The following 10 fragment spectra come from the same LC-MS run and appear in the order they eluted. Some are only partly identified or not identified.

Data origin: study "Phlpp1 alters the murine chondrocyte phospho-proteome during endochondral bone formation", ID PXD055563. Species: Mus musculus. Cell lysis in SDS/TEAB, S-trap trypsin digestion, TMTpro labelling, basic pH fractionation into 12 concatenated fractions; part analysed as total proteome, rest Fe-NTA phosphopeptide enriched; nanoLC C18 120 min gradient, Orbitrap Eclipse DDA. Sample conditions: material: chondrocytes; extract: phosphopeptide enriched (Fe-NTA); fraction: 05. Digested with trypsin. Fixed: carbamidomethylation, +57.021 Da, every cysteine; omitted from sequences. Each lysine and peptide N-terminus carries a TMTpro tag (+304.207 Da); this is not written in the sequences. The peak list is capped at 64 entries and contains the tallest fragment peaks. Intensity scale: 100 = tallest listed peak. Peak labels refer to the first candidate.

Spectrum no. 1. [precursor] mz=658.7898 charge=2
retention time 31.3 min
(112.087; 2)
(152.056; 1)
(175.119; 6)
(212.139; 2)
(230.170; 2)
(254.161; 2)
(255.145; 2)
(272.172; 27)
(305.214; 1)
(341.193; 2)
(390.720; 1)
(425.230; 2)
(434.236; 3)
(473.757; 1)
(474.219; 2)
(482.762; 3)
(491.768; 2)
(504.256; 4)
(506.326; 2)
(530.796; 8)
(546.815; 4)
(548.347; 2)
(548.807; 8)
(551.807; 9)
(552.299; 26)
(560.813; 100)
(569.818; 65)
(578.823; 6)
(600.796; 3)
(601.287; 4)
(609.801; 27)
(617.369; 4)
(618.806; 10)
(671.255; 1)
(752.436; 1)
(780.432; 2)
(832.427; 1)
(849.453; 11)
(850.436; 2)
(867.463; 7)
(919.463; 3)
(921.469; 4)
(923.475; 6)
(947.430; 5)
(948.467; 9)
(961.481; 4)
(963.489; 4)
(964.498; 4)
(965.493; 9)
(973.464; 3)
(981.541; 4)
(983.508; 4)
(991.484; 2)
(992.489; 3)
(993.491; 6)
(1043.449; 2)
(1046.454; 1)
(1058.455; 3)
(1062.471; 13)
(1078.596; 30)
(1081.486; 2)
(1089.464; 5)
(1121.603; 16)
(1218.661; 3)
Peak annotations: 112.087 -> imm(R-NH3), 175.119 -> y1, 254.161 -> y2-H2O, 255.145 -> y2-NH3, 272.172 -> y2, 305.214 -> cleaved tag, 341.193 -> y3-H3PO4, 390.720 -> b4-H3PO4^2, 474.219 -> b5-H3PO4^2, 504.256 -> y4-H3PO4, 548.347 -> b2, 609.801 -> prec-H3PO4^2, 617.369 -> b3-H3PO4, 671.255 -> y5-H3PO4, 780.432 -> b4-H3PO4, 947.430 -> b5-H3PO4
Possible peptides: {"SRS[Phospho]YS[Phospho]PR": 0.98}

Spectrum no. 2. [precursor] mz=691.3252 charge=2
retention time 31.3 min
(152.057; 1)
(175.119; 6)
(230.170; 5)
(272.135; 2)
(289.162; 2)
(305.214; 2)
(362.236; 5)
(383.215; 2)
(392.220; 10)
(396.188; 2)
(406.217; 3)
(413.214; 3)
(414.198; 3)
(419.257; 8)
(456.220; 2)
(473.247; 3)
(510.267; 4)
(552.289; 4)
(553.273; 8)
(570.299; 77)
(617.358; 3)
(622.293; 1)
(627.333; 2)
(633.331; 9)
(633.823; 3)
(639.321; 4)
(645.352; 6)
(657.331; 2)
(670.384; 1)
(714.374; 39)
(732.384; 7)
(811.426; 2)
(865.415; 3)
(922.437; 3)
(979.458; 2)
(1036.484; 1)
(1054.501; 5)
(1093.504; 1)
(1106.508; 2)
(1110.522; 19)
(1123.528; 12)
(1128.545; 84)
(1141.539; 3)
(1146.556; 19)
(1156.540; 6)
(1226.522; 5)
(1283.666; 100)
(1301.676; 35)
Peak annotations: 175.119 -> y1, 272.135 -> y2-NH3, 289.162 -> y2, 305.214 -> cleaved tag, 362.236 -> b1, 396.188 -> int PPSN, 419.257 -> b2, 456.220 -> y4-NH3, 473.247 -> y4, 552.289 -> y5-H2O, 553.273 -> y5-NH3, 570.299 -> y5, 617.358 -> a4, 639.321 -> y6-H3PO4, 645.352 -> b4, 714.374 -> b5-H3PO4, 811.426 -> b6-H3PO4, 865.415 -> y8-H3PO4, 922.437 -> y9-H3PO4
Possible peptides: {"GGPES[Phospho]PPSNR": 0.99}

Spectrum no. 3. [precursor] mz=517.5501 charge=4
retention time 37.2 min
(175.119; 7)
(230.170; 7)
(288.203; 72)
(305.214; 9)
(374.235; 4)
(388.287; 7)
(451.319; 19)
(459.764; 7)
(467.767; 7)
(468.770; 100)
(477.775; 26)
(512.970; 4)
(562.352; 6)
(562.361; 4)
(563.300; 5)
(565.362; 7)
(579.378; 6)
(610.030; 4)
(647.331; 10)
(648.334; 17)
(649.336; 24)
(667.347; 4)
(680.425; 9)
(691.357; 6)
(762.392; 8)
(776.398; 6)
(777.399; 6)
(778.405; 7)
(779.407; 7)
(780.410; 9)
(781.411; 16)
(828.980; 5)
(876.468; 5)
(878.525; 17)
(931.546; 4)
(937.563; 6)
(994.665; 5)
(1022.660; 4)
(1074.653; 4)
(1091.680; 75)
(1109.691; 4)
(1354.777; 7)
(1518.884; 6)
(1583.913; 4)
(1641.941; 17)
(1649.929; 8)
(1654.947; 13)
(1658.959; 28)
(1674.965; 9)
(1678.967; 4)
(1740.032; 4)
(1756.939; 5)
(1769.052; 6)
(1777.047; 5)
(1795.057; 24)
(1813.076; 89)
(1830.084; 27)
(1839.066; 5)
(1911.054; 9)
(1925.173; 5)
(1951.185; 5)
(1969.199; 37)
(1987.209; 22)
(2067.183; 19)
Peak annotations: 305.214 -> cleaved tag, 451.319 -> y1, 562.352 -> y2-NH3, 562.361 -> a2, 579.378 -> y2, 680.425 -> y3, 878.525 -> y5, 994.665 -> a3, 1022.660 -> b3, 1091.680 -> b4-H3PO4, 1518.884 -> b8-H3PO4, 2067.183 -> prec
Possible peptides: {"REKS[Phospho]PTTQK": 0.95}

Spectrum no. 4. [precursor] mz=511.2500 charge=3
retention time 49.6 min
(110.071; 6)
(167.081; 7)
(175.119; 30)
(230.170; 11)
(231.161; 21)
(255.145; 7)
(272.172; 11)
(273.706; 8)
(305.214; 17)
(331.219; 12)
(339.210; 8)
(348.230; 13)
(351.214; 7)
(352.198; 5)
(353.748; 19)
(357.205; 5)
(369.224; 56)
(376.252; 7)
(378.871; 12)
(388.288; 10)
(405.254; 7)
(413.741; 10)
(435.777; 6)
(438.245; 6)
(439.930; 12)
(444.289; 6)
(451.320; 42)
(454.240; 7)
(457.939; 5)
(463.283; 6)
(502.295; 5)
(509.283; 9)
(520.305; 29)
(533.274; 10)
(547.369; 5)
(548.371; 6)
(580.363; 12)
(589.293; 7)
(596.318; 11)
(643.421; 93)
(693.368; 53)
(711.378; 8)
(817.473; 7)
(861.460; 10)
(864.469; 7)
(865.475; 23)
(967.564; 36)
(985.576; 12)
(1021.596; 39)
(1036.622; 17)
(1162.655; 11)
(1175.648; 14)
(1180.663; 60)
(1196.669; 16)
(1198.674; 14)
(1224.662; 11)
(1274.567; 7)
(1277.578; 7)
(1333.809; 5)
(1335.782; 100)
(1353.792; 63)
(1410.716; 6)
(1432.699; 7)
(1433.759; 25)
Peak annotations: 175.119 -> y1, 231.161 -> b1^2, 255.145 -> y2-NH3, 272.172 -> y2, 305.214 -> cleaved tag, 351.214 -> y3-H2O, 352.198 -> y3-NH3, 369.224 -> y3, 438.245 -> y4-H3PO4, 454.240 -> b5-H2O^2, 509.283 -> y5-H3PO4, 533.274 -> b7-H3PO4^2, 596.318 -> y6-H3PO4, 643.421 -> b3-H3PO4, 693.368 -> y7-H3PO4
Possible peptides: {"RLS[Phospho]PSAS[Phospho]PPR": 0.50, "RLS[Phospho]PS[Phospho]ASPPR": 0.50}
Same sequence; the site is what is uncertain.

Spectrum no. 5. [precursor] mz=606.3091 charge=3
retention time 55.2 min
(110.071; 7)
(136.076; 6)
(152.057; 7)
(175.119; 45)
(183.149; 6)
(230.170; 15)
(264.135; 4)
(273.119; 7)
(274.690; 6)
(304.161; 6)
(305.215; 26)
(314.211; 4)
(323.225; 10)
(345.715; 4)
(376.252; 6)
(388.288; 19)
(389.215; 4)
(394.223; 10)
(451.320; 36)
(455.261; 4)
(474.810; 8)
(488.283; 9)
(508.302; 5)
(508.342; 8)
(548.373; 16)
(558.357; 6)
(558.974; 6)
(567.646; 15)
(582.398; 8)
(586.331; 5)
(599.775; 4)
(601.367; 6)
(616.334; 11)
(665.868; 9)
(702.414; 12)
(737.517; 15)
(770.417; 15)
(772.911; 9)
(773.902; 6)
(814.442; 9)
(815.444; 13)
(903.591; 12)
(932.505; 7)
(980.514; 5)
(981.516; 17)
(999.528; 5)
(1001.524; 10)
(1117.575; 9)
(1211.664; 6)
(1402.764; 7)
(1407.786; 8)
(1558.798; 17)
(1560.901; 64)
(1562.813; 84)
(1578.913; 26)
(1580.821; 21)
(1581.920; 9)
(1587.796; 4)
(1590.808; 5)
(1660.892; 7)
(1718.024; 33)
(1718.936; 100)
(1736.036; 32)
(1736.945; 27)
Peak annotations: 175.119 -> y1, 273.119 -> y2-NH3, 305.215 -> cleaved tag, 389.215 -> y3, 394.223 -> b4-H3PO4^2, 488.283 -> y4, 599.775 -> b7-H2O^2, 601.367 -> y5, 616.334 -> b8-H3PO4^2, 665.868 -> b9-H3PO4^2, 702.414 -> y6, 772.911 -> b11-H3PO4^2, 932.505 -> y8, 1001.524 -> y9-H3PO4
Possible peptides: {"RQES[Phospho]TETLVVDR": 0.99}

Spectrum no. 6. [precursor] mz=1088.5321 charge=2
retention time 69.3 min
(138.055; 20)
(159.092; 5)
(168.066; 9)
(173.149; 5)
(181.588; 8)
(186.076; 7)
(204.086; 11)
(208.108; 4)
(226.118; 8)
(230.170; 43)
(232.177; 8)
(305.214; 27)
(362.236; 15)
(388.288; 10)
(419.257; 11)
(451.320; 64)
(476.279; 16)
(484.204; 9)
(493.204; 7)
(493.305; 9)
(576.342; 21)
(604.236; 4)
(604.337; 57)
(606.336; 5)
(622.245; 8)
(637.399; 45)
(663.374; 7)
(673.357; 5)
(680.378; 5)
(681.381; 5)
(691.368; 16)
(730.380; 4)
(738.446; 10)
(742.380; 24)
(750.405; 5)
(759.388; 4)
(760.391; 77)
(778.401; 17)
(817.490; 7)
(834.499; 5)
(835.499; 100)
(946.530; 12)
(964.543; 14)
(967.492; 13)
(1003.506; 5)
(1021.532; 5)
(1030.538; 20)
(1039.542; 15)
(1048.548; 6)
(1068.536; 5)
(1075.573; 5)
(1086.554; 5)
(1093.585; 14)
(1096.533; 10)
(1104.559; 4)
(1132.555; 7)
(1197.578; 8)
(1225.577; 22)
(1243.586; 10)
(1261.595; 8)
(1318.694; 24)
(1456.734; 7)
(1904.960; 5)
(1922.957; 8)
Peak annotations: 159.092 -> imm(W), 226.118 -> int PQ, 305.214 -> cleaved tag, 362.236 -> b1, 419.257 -> b2, 451.320 -> y1, 476.279 -> b3, 484.204 -> int PQEE, 576.342 -> a4, 604.337 -> b4, 637.399 -> y2, 663.374 -> a5, 673.357 -> b5-H2O, 691.368 -> b5, 738.446 -> y3, 760.391 -> b6-H3PO4, 817.490 -> y4-H2O, 835.499 -> y4, 946.530 -> y5-H2O, 964.543 -> y5, 1039.542 -> prec-H3PO4^2, 1075.573 -> y6-H2O, 1093.585 -> y6, 1243.586 -> b10-H3PO4, 1318.694 -> y8
Possible peptides: {"GGGQSS[Phospho]PQEEPTWK": 0.99}

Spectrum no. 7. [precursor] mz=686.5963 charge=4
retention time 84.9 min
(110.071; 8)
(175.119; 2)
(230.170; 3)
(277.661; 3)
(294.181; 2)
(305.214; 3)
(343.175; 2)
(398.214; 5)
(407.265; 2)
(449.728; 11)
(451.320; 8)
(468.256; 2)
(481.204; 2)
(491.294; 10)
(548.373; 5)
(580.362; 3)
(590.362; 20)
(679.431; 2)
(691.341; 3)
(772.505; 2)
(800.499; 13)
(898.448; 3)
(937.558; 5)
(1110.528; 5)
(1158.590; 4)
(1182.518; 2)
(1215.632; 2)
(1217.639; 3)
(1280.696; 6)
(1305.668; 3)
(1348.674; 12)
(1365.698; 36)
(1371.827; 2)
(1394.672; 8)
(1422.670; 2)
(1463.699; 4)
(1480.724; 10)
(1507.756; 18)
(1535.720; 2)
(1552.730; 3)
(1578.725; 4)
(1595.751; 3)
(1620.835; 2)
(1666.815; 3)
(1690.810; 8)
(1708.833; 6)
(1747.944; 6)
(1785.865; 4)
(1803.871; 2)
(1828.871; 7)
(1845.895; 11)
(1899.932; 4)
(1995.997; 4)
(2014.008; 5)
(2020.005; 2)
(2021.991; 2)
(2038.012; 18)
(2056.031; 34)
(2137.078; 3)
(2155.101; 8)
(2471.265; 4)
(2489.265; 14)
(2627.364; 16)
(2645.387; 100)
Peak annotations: 110.071 -> imm(H), 175.119 -> y1, 277.661 -> y5-H3PO4^2, 305.214 -> cleaved tag, 398.214 -> y4-H3PO4, 449.728 -> y8-H3PO4^2, 468.256 -> int DVRP, 481.204 -> int HLDD, 491.294 -> b1, 590.362 -> b2, 691.341 -> int PLHLDD, 772.505 -> a4, 800.499 -> b4, 898.448 -> y8-H3PO4, 937.558 -> b5, 1110.528 -> y10-H3PO4, 1280.696 -> b8, 1365.698 -> y12-H3PO4, 1480.724 -> y13-H3PO4, 1595.751 -> y14-H3PO4, 1708.833 -> y15-H3PO4, 1747.944 -> b12, 1845.895 -> y16-H3PO4, 2056.031 -> y18-H3PO4, 2155.101 -> y19-H3PO4, 2471.265 -> b19-H3PO4
Possible peptides: {"WVPLHLDDVRPDSQERPGS[Phospho]R": 0.95, "WVPLHLDDVRPDS[Phospho]QERPGSR": 0.05}
Same sequence; the site is what is uncertain.

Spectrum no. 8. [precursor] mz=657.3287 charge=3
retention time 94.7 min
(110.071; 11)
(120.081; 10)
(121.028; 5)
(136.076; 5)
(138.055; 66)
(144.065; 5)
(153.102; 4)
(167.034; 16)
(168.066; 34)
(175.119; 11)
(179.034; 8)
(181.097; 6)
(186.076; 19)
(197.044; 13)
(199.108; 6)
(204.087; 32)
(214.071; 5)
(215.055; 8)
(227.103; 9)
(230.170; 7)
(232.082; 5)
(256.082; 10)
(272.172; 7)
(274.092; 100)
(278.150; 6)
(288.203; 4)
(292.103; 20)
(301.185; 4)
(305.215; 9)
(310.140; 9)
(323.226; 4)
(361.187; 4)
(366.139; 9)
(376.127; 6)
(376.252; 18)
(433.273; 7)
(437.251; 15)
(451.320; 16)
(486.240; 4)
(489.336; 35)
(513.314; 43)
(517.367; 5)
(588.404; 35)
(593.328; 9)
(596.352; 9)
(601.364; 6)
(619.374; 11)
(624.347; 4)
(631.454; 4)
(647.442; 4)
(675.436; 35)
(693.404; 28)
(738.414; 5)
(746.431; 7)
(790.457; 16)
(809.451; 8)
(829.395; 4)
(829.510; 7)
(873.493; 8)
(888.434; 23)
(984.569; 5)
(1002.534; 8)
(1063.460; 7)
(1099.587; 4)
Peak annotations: 175.119 -> y1, 288.203 -> y2, 305.215 -> cleaved tag, 376.127 -> int T[Phospho]PP, 376.252 -> b1, 486.240 -> y9-H3PO4^2, 489.336 -> b2, 513.314 -> y5, 588.404 -> b3, 596.352 -> y6-H3PO4, 647.442 -> a4, 675.436 -> b4, 693.404 -> y7-H3PO4, 790.457 -> y8-H3PO4, 888.434 -> y8, 984.569 -> b7-H3PO4
Possible peptides: {"ALVSPET[Phospho]PPT[Phospho]PGALR": 0.99}

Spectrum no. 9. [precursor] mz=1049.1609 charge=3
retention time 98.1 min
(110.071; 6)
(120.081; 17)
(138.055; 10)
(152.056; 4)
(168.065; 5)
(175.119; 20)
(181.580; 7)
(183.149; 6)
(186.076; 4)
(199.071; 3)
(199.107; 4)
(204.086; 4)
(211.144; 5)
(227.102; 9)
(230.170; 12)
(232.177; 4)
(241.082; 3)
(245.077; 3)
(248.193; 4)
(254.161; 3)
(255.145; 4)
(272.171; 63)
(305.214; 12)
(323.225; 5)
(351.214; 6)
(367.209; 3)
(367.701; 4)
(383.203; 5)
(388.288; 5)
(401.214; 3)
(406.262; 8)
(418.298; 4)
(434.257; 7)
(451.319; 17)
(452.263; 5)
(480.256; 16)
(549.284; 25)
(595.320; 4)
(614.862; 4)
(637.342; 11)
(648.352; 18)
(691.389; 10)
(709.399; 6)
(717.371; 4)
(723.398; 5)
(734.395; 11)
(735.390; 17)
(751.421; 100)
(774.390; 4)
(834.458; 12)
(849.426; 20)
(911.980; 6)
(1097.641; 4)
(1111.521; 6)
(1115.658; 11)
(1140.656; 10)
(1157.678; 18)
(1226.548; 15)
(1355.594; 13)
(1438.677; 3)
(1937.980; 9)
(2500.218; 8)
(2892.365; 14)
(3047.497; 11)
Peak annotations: 120.081 -> imm(F), 175.119 -> y1, 183.149 -> int PI-CO, 199.107 -> int EP-CO, 211.144 -> int PI, 227.102 -> int EP, 245.077 -> int DE, 254.161 -> y2-H2O, 255.145 -> y2-NH3, 272.171 -> y2, 305.214 -> cleaved tag, 351.214 -> int PPR, 367.209 -> y6-H2O^2, 367.701 -> y6-NH3^2, 383.203 -> y3-H2O, 401.214 -> y3, 406.262 -> a1, 434.257 -> b1, 480.256 -> int PPRE, 549.284 -> b2, 614.862 -> y11-H3PO4^2, 637.342 -> y5-NH3, 648.352 -> b3, 717.371 -> b4-H2O, 734.395 -> y6-NH3, 735.390 -> b4, 751.421 -> y6, 834.458 -> y7-H3PO4, 849.426 -> b5, 1111.521 -> b7, 1157.678 -> y10-H3PO4, 1226.548 -> b8, 1355.594 -> b9
Possible peptides: {"EDVSNFDDEFTSEAPILT[Phospho]PPREPR": 0.99}

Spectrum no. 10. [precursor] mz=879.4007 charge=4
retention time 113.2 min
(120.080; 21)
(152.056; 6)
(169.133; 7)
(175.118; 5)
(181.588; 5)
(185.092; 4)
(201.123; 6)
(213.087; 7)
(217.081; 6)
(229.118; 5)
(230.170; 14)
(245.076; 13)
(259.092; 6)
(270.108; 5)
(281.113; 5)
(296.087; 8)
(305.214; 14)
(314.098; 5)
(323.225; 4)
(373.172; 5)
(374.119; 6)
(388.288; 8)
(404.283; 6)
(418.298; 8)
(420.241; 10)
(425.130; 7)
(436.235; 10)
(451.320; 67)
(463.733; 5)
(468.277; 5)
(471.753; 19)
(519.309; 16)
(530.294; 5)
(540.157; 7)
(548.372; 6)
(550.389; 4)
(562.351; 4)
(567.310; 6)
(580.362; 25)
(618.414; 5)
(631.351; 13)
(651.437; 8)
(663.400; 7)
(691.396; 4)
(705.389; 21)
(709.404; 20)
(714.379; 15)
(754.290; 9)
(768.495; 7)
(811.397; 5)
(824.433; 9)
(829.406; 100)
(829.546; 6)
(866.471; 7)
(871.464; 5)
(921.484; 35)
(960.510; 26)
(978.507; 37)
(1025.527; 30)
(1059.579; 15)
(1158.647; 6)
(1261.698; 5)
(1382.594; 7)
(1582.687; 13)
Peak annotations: 120.080 -> imm(F), 185.092 -> int DP-CO, 201.123 -> int VE-CO, 213.087 -> int DP, 217.081 -> int DE-CO, 229.118 -> int VE, 245.076 -> int DE, 259.092 -> int EE, 270.108 -> int GPD, 305.214 -> cleaved tag, 373.172 -> int TGVD, 374.119 -> int DEE, 420.241 -> b1, 451.320 -> y1, 562.351 -> y2-H2O, 567.310 -> b2, 580.362 -> y2, 691.396 -> y3-H2O, 709.404 -> y3, 714.379 -> b3, 811.397 -> b4-H2O, 824.433 -> y4, 829.406 -> b4, 921.484 -> y5, 978.507 -> y6, 1025.527 -> b6, 1582.687 -> b11-H3PO4
Possible peptides: {"DFFDPVES[Phospho]DEDITGVDEELGPDEEK": 0.95}